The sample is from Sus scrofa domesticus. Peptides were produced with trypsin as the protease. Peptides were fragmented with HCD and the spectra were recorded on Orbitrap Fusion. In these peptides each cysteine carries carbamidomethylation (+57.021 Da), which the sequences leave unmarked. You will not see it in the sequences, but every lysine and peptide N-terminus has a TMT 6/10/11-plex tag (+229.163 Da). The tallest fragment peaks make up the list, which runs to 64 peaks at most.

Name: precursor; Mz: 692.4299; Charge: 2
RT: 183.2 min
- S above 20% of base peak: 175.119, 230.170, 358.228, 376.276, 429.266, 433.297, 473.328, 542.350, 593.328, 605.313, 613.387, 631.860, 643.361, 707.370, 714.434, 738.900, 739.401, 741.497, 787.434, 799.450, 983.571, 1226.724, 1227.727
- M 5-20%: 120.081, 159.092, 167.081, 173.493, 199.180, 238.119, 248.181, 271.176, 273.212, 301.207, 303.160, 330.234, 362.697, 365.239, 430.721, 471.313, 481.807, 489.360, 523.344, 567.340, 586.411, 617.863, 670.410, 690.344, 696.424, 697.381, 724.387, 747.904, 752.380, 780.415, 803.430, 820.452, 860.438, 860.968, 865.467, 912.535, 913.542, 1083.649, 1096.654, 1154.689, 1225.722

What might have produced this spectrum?
AGLGDVGLALLR [firm, 99%]

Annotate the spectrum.
175.119 → y1
230.170 → intact tag
271.176 → y2-17
273.212 → a1
301.207 → b1
330.234 → a2
358.228 → b2
471.313 → b3
643.361 → b5
741.497 → y7
799.450 → b7
912.535 → b8
913.542 → y9
983.571 → b9
1083.649 → y11
1096.654 → b10

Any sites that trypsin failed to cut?
None were missed.